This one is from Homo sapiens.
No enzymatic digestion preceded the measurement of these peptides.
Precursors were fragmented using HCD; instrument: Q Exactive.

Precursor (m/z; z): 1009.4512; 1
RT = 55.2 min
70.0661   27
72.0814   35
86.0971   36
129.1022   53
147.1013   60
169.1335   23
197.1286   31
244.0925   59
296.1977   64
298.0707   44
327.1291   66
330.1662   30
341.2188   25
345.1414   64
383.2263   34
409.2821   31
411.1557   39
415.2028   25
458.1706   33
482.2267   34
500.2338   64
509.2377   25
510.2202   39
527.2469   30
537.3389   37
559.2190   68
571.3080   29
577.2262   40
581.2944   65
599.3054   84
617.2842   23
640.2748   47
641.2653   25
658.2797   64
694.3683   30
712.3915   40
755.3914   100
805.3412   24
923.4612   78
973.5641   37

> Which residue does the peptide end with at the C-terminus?
V, that is, valine.

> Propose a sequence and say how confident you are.
- NETMTVESV	0.95

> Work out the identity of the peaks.
- b2, 244.0925
- b3, 345.1414
- b5, 577.2262
- b7, 805.3412
- b4-H2O, 458.1706
- b5-H2O, 559.2190
- b6-H2O, 658.2797
- int. TVE, 330.1662
- Imm-V, 72.0814

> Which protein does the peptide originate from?
Proteasome subunit alpha type-5 (PSMA5, P28066), residues 104 to 112.

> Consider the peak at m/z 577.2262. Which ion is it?
m/z 577.2262 is assigned as b5, that is, the first 5 residues (NETMT), charge 1+.